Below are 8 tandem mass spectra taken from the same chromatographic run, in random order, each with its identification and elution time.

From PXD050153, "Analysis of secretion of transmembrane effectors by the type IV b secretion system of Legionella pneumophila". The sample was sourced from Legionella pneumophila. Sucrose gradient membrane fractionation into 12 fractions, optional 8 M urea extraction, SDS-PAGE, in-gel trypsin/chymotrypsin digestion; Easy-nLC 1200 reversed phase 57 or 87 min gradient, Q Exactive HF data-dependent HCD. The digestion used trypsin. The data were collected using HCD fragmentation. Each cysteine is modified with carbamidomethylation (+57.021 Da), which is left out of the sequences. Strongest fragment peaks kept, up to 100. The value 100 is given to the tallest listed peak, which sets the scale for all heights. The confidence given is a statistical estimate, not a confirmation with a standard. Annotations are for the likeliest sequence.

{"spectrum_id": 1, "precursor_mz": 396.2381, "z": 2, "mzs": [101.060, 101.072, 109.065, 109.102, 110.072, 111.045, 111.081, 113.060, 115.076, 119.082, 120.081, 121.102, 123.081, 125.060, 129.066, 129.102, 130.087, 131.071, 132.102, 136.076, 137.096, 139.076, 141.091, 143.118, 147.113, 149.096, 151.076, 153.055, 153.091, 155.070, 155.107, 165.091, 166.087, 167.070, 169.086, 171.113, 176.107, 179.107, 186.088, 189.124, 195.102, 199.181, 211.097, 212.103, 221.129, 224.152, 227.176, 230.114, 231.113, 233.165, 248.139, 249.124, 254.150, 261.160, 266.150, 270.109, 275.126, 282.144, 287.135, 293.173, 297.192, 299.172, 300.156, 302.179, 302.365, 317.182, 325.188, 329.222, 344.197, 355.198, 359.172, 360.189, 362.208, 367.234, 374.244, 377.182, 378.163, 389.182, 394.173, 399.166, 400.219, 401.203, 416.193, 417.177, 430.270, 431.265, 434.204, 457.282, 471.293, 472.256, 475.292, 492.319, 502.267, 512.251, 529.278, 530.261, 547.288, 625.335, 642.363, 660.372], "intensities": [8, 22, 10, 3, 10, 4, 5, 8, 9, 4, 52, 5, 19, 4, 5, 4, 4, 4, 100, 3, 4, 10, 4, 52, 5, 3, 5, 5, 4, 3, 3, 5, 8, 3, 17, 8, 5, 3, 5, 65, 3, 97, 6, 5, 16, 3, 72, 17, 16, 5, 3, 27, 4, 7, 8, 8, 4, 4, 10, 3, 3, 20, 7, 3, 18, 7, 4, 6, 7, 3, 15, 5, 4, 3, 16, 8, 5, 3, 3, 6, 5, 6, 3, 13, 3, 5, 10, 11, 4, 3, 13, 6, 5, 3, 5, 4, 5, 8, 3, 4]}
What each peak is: 132.102 -> y1, 189.124 -> y2, 317.182 -> y3, 227.176 -> b2, 374.244 -> b3, 475.292 -> b4, 660.372 -> b6, 171.113 -> y2-18, 299.172 -> y3-18, 300.156 -> y3-17, 400.219 -> y4-18, 401.203 -> y4-17, 547.288 -> y5-18, 457.282 -> b4-18, 642.363 -> b6-18, 199.181 -> a2, 186.088 -> QG internal, 212.103 -> TQ-18 internal, 221.129 -> FT-28 internal, 230.114 -> TQ internal, 231.113 -> FT-18 internal, 233.165 -> IF-28 internal, 249.124 -> FT internal, 261.160 -> IF internal, 287.135 -> TQG internal, 344.197 -> IFT-18 internal, 359.172 -> FTQ-18 internal, 362.208 -> IFT internal, 377.182 -> FTQ internal, 434.204 -> FTQG internal, 101.072 -> Q immonium, 120.081 -> F immonium
Ranked matches:
1) IIFTQGL	95%
Retention time: 39.9 min

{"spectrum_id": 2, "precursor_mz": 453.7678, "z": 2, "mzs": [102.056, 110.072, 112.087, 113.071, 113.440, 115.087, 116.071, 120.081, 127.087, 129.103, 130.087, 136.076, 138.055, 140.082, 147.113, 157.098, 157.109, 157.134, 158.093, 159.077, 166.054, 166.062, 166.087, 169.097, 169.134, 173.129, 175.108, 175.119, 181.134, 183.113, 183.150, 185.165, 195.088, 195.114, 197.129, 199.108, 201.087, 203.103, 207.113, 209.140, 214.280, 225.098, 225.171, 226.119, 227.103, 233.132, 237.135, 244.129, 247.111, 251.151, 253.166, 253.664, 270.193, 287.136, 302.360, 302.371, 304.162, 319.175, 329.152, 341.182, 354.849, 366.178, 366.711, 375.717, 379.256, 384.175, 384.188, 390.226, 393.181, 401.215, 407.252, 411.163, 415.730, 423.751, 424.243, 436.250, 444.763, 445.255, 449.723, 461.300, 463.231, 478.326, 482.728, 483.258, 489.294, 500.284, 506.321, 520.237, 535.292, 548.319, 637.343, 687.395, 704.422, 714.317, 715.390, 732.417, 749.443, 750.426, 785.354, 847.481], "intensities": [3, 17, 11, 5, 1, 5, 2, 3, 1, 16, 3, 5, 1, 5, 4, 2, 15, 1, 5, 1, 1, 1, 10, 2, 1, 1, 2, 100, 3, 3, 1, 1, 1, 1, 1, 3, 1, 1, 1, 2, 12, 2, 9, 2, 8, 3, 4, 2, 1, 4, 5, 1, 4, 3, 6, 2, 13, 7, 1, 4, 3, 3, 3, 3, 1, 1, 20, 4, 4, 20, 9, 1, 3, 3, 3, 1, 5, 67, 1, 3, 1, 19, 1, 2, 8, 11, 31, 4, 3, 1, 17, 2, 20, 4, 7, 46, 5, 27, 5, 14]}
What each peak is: 175.119 -> y1, 304.162 -> y2, 401.215 -> y3, 500.284 -> y4, 637.343 -> y5, 319.175 -> y5^2, 750.426 -> y6, 375.717 -> y6^2, 270.193 -> b2, 407.252 -> b3, 506.321 -> b4, 253.664 -> b4^2, 732.417 -> b6, 366.711 -> b6^2, 157.109 -> y1-18, 158.093 -> y1-17, 287.136 -> y2-17, 384.188 -> y3-17, 483.258 -> y4-17, 253.166 -> b2-17, 390.226 -> b3-17, 489.294 -> b4-17, 715.390 -> b6-17, 379.256 -> a3, 478.326 -> a4, 704.422 -> a6, 444.763 -> parent-18^2, 445.255 -> parent-17^2, 169.134 -> VP-28 internal, 197.129 -> VP internal, 199.108 -> PE-28 internal, 209.140 -> HV-28 internal, 227.103 -> PE internal, 237.135 -> HV internal, 251.151 -> LH internal, 463.231 -> HVPE internal, 102.056 -> E immonium, 110.072 -> H immonium, 112.087 -> R-17 immonium
Ranked matches:
1) RLHVPER	99%
Retention time: 9.3 min

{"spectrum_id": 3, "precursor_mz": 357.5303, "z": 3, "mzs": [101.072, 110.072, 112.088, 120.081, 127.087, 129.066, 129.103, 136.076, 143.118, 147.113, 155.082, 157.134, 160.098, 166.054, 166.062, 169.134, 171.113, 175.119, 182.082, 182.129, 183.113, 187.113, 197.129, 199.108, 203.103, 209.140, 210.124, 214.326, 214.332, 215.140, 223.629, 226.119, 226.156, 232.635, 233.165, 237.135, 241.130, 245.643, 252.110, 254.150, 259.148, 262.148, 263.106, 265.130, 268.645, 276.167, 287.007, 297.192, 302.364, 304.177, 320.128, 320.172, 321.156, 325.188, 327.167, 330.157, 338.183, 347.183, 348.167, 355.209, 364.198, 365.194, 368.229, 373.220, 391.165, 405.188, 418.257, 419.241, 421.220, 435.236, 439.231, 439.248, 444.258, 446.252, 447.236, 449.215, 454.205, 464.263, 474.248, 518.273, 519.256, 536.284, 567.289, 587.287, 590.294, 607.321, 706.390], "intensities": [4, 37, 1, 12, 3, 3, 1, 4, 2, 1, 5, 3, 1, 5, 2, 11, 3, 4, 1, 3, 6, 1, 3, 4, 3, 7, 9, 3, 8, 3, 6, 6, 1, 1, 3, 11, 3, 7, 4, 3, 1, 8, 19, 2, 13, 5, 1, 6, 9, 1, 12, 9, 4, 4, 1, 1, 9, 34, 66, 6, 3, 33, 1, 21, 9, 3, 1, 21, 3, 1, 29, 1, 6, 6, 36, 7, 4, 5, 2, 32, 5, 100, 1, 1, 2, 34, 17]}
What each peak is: 182.082 -> y1, 338.183 -> y2, 439.231 -> y3, 536.284 -> y4, 268.645 -> y4^2, 607.321 -> y5, 706.390 -> y6, 365.194 -> b3, 464.263 -> b4, 232.635 -> b4^2, 320.172 -> y2-18, 321.156 -> y2-17, 421.220 -> y3-18, 519.256 -> y4-17, 590.294 -> y5-17, 210.124 -> b2-18, 347.183 -> b3-18, 348.167 -> b3-17, 446.252 -> b4-18, 447.236 -> b4-17, 223.629 -> b4-18^2, 518.273 -> b5-17, 259.148 -> b5-18^2, 101.072 -> a1, 143.118 -> VA-28 internal, 171.113 -> VA internal, 199.108 -> PT internal, 209.140 -> VH-28 internal, 237.135 -> VH internal, 355.209 -> PTR internal, 110.072 -> H immonium, 112.088 -> R-17 immonium, 136.076 -> Y immonium
Ranked matches:
1) QVHVAPTRY	99%
Retention time: 12.4 min

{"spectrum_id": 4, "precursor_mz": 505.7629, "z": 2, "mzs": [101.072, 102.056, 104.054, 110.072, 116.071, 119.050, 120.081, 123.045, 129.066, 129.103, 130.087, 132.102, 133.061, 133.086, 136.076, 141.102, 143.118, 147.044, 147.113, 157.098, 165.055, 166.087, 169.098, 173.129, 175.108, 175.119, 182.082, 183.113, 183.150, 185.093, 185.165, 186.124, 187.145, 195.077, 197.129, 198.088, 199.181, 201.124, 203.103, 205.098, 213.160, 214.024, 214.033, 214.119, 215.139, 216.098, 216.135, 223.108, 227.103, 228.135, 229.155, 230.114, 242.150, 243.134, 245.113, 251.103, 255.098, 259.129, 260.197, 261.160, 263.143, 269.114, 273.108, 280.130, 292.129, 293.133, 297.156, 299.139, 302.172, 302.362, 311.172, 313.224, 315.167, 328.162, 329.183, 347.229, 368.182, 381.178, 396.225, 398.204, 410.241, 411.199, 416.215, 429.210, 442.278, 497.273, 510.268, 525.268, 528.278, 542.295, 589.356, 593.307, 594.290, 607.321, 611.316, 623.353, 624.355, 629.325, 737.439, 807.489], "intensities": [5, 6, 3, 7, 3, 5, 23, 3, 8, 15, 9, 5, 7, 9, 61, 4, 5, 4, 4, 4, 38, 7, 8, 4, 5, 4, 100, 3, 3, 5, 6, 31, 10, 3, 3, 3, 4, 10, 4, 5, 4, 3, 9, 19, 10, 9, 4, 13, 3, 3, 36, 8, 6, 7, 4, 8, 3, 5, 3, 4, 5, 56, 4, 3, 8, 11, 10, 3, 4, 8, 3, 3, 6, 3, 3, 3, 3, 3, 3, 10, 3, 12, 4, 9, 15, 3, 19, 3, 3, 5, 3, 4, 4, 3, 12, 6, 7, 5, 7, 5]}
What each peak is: 182.082 -> y1, 269.114 -> y2, 214.119 -> b2, 328.162 -> b3, 429.210 -> b4, 528.278 -> b5, 629.325 -> b6, 251.103 -> y2-18, 411.199 -> b4-18, 510.268 -> b5-18, 611.316 -> b6-18, 186.124 -> a2, 297.156 -> VNT-18 internal, 302.172 -> TVT internal, 315.167 -> VNT internal, 416.215 -> NTVT internal, 136.076 -> Y immonium
Ranked matches:
1) NVNTVTLSY	99%
Retention time: 29.5 min

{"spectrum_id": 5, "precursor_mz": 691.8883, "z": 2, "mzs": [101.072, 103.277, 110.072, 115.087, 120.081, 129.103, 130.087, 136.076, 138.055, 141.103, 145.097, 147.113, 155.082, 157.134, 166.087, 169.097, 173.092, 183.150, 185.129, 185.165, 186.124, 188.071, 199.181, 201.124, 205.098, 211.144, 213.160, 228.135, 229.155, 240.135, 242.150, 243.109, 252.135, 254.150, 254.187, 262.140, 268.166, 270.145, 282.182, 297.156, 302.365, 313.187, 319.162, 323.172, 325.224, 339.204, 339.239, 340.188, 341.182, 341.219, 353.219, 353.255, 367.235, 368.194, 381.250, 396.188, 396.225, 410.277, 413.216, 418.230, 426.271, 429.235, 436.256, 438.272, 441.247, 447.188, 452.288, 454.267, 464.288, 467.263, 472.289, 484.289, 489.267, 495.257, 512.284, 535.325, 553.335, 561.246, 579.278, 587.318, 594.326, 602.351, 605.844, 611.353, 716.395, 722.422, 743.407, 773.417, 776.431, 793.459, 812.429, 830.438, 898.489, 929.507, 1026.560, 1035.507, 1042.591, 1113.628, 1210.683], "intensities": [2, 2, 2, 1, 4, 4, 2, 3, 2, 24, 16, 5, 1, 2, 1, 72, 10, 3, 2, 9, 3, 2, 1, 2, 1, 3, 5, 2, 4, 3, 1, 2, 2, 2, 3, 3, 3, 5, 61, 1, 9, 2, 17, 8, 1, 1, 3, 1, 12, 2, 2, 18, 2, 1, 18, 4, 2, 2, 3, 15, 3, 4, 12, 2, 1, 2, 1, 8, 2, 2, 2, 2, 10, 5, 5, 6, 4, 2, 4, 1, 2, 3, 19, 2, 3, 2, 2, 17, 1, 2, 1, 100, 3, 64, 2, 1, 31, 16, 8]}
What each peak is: 147.113 -> y1, 262.140 -> y2, 319.162 -> y3, 418.230 -> y4, 489.267 -> y5, 602.351 -> y6, 716.395 -> y7, 773.417 -> y8, 830.438 -> y9, 929.507 -> y10, 1042.591 -> y11, 1113.628 -> y12, 1210.683 -> y13, 605.844 -> y13^2, 173.092 -> b2, 270.145 -> b3, 341.182 -> b4, 454.267 -> b5, 553.335 -> b6, 129.103 -> y1-18, 130.087 -> y1-17, 812.429 -> y9-18, 155.082 -> b2-18, 252.135 -> b3-18, 323.172 -> b4-18, 436.256 -> b5-18, 535.325 -> b6-18, 145.097 -> a2, 242.150 -> a3, 313.187 -> a4, 426.271 -> a5, 141.103 -> AP-28 internal, 157.134 -> AL-28 internal, 169.097 -> AP internal, 185.129 -> AL internal, 185.165 -> LV-28 internal, 213.160 -> LV internal, 228.135 -> NL internal, 240.135 -> APA internal, 282.182 -> PAL internal, 341.219 -> ALVG internal, 353.219 -> APAL internal, 381.250 -> PALV internal, 438.272 -> PALVG internal
Ranked matches:
1) TAPALVGGNLAVGDK	99%
Retention time: 26.7 min

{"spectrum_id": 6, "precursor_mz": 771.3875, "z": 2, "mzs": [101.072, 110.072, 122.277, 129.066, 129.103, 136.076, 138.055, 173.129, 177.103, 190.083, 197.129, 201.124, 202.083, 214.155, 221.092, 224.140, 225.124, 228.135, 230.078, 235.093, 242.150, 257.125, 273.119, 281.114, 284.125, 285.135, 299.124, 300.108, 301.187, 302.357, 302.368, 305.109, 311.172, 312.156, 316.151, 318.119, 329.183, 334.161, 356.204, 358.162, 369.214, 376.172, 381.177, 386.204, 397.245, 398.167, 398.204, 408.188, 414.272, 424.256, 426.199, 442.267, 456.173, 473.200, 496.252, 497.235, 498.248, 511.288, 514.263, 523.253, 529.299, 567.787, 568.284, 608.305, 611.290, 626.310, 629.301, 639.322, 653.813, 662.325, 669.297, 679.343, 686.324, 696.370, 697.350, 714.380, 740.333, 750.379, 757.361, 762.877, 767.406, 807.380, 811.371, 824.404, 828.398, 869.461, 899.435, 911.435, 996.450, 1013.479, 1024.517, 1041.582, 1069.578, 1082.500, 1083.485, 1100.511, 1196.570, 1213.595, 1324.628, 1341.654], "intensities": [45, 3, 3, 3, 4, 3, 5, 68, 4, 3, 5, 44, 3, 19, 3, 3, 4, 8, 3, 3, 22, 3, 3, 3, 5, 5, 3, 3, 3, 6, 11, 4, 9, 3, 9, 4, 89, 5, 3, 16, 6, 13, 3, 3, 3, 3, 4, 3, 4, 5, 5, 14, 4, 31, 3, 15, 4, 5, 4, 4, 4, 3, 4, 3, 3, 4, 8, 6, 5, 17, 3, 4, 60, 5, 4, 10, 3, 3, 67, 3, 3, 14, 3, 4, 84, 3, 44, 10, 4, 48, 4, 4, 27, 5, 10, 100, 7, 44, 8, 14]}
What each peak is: 190.083 -> y2, 305.109 -> y3, 473.200 -> y5, 629.301 -> y6, 686.324 -> y7, 757.361 -> y8, 828.398 -> y9, 899.435 -> y10, 1013.479 -> y11, 1100.511 -> y12, 1213.595 -> y13, 1341.654 -> y14, 201.124 -> b2, 329.183 -> b3, 442.267 -> b4, 529.299 -> b5, 714.380 -> b7, 1069.578 -> b11, 456.173 -> y5-17, 611.290 -> y6-18, 669.297 -> y7-17, 740.333 -> y8-17, 811.371 -> y9-17, 996.450 -> y11-17, 1082.500 -> y12-18, 1083.485 -> y12-17, 1196.570 -> y13-17, 1324.628 -> y14-17, 662.325 -> y14-18^2, 311.172 -> b3-18, 312.156 -> b3-17, 424.256 -> b4-18, 511.288 -> b5-18, 626.310 -> b6-17, 696.370 -> b7-18, 697.350 -> b7-17, 767.406 -> b8-18, 173.129 -> a2, 301.187 -> a3, 414.272 -> a4, 1041.582 -> a11, 762.877 -> parent-17^2, 129.066 -> AG internal, 202.083 -> SN internal, 214.155 -> QL-28 internal, 228.135 -> VQ internal, 230.078 -> DN internal, 242.150 -> QL internal, 257.125 -> NAA internal, 273.119 -> SNA internal, 284.125 -> PAD internal, 356.204 -> AAGR internal, 386.204 -> LSNA internal, 398.167 -> PADN internal, 101.072 -> Q immonium
Ranked matches:
1) TVQLSNAAAGRPADNG	99%
Retention time: 15.4 min

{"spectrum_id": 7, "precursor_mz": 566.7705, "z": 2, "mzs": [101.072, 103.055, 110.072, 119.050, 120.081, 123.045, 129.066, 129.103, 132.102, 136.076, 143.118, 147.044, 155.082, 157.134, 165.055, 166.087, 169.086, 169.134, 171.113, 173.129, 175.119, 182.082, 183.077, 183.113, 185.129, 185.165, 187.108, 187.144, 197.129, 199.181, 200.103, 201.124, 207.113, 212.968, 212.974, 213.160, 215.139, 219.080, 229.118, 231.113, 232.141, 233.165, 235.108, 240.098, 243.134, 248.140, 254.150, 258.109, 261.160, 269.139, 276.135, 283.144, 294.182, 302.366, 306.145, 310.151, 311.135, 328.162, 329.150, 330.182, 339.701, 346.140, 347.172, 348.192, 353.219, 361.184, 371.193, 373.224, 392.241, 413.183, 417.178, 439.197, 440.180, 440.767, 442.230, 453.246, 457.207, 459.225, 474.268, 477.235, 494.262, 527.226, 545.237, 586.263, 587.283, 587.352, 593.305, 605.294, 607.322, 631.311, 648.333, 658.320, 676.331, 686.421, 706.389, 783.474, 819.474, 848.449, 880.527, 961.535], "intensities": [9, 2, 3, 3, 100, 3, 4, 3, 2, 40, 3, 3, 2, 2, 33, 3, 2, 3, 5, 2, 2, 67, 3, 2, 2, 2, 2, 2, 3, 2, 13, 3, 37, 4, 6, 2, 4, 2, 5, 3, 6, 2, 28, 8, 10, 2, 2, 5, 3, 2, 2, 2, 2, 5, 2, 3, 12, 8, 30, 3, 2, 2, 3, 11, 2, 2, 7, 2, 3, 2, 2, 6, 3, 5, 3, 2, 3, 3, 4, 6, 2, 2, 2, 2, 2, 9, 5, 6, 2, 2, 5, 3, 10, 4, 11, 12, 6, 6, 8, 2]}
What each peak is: 182.082 -> y1, 329.150 -> y2, 457.207 -> y3, 235.108 -> b2, 348.192 -> b3, 477.235 -> b4, 605.294 -> b5, 676.331 -> b6, 439.197 -> y3-18, 440.180 -> y3-17, 330.182 -> b3-18, 459.225 -> b4-18, 587.283 -> b5-18, 658.320 -> b6-18, 207.113 -> a2, 648.333 -> a6, 200.103 -> QA internal, 215.139 -> IE-28 internal, 233.165 -> FI-28 internal, 240.098 -> EQ-18 internal, 243.134 -> IE internal, 248.140 -> QF-28 internal, 258.109 -> EQ internal, 261.160 -> FI internal, 276.135 -> QF internal, 328.162 -> QAQ internal, 347.172 -> AQF internal, 371.193 -> IEQ internal, 442.230 -> IEQA internal, 101.072 -> Q immonium, 120.081 -> F immonium, 136.076 -> Y immonium
Ranked matches:
1) SFIEQAQFY	99%
Retention time: 39.4 min

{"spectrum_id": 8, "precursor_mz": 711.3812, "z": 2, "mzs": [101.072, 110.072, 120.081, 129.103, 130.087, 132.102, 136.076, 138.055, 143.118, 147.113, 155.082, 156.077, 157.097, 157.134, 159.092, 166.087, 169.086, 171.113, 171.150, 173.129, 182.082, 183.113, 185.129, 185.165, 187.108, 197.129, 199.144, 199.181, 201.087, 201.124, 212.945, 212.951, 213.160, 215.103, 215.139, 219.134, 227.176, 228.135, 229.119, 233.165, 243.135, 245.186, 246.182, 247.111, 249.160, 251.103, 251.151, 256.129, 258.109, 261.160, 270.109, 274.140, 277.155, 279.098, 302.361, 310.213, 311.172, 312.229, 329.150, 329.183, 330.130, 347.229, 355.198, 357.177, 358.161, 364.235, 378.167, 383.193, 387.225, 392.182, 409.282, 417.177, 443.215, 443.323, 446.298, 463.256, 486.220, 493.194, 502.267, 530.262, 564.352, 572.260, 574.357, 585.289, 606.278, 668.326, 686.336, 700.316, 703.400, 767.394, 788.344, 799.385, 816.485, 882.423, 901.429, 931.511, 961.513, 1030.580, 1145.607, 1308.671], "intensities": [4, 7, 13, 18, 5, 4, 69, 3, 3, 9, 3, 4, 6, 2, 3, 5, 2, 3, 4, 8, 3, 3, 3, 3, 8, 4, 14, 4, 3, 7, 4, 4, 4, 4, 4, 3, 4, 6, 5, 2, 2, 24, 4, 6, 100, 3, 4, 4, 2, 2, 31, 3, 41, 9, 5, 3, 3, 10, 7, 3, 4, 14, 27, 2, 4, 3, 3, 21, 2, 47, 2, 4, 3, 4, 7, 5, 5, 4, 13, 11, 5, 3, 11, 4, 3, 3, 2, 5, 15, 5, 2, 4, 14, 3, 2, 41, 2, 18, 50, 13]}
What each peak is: 147.113 -> y1, 246.182 -> y2, 347.229 -> y3, 446.298 -> y4, 574.357 -> y5, 703.400 -> y6, 816.485 -> y7, 931.511 -> y8, 1030.580 -> y9, 1145.607 -> y10, 1308.671 -> y11, 277.155 -> b2, 392.182 -> b3, 606.278 -> b5, 129.103 -> y1-18, 130.087 -> y1-17, 249.160 -> a2, 173.129 -> VT-28 internal, 183.113 -> VT-18 internal, 187.108 -> DV-28 internal, 201.124 -> VT internal, 215.103 -> DV internal, 215.139 -> LE-28 internal, 228.135 -> QV internal, 229.119 -> DL internal, 243.135 -> LE internal, 251.103 -> YD-28 internal, 258.109 -> EQ internal, 279.098 -> YD internal, 311.172 -> QVT-18 internal, 329.183 -> QVT internal, 330.130 -> DVD internal, 357.177 -> EQV internal, 358.161 -> DLE internal, 378.167 -> YDV internal, 443.215 -> DVDL internal, 486.220 -> DLEQ internal, 493.194 -> YDVD internal, 101.072 -> Q immonium, 136.076 -> Y immonium
Ranked matches:
1) IYDVDLEQVTVK	99%
Retention time: 32.7 min